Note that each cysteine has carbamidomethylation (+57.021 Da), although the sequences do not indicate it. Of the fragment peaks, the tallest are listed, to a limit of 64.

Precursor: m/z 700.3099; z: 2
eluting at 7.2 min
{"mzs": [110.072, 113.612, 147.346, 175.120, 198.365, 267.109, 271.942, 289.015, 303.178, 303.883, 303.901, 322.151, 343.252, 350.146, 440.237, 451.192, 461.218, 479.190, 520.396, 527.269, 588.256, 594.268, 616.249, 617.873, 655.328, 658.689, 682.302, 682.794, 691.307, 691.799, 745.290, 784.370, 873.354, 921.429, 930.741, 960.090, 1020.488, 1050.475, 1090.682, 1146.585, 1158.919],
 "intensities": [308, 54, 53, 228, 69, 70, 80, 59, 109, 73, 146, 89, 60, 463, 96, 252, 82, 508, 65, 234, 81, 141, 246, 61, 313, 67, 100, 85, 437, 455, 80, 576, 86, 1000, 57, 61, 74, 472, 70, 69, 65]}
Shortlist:
* [-17.0265]-QTHEHEQSHQR, almost certain
Mods: cyclisation to pyroglutamate on the N-terminus | Chemical formula: C56H82N22O21 | Calculated mass: 1398.6025 Da | Error: +2.0 ppm | Cleavages seen: 9 of 10 | From protein: Repetin (RPTN, Q6XPR3) | Location: 746-756 | Protein's organism: Homo sapiens | Measured neutral mass: 1398.605 Da
Fragment ions: 110.072 -> imm. H, 175.120 -> y1, 267.109 -> int(HE), 303.178 -> y2, 322.151 -> a3, 350.146 -> b3, 440.237 -> y3, 451.192 -> a4, 461.218 -> y7++, 479.190 -> b4, 527.269 -> y4, 588.256 -> a5, 594.268 -> y9++, 616.249 -> b5, 655.328 -> y5, 691.307 -> prec-H2O++, 691.799 -> prec-NH3++, 745.290 -> b6, 784.370 -> y6, 873.354 -> b7, 921.429 -> y7, 1050.475 -> y8

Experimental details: The sample was sourced from Homo sapiens. Recorded for this sample: material: stimulated saliva; extract: LysC and trypsin digest; method: nano-LC C18 reversed phase, Q Exactive HF, top12 DDA HCD. The digesting enzyme was trypsin. Precursor fragmentation: HCD.